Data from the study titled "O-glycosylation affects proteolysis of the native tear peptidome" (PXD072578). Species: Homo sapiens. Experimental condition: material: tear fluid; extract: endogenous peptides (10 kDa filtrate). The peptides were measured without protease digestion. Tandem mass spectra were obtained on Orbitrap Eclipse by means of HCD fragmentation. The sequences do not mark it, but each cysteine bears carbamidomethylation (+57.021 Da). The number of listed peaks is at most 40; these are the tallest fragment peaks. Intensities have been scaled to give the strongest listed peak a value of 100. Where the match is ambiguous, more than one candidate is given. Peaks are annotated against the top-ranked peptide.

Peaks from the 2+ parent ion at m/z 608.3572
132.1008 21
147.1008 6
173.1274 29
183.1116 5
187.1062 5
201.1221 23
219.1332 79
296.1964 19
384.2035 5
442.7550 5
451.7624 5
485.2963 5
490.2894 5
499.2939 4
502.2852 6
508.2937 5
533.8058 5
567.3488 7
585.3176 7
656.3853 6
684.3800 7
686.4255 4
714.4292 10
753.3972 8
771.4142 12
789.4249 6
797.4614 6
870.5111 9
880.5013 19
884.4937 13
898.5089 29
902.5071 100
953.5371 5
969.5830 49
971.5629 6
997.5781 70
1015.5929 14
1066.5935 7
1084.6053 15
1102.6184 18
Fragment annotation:
132.1008: y1
219.1332: y2
502.2852: y5
902.5071: y8
451.7624: y8^2+
1015.5929: y9
508.2937: y9^2+
1102.6184: y10
201.1221: b2
714.4292: b6
898.5089: b8
997.5781: b9
499.2939: b9^2+
1084.6053: b10
884.4937: y8-H2O
442.7550: y8-H2O^2+
183.1116: b2-H2O
296.1964: b3-H2O
880.5013: b8-H2O
490.2894: b9-H2O^2+
1066.5935: b10-H2O
533.8058: b10-H2O^2+
173.1274: a2
870.5111: a8
969.5830: a9
187.1062: internal SV
684.3800: internal PRFPSV
Candidate: LSLPRFPSVSL (confidence 99%)
Modifications: none
Elemental formula: C57H94N14O15
Theoretical neutral mass: 1214.7023 Da
Share of listed intensity explained: 87%
Backbone bonds with an ion: 7 of 10
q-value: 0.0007
From protein: Proline-rich protein 4 (PRR4, Q16378)
Location: 102-112
Precursor neutral mass: 1214.700 Da
Order not shown by the fragments: P4-F6, P7-S8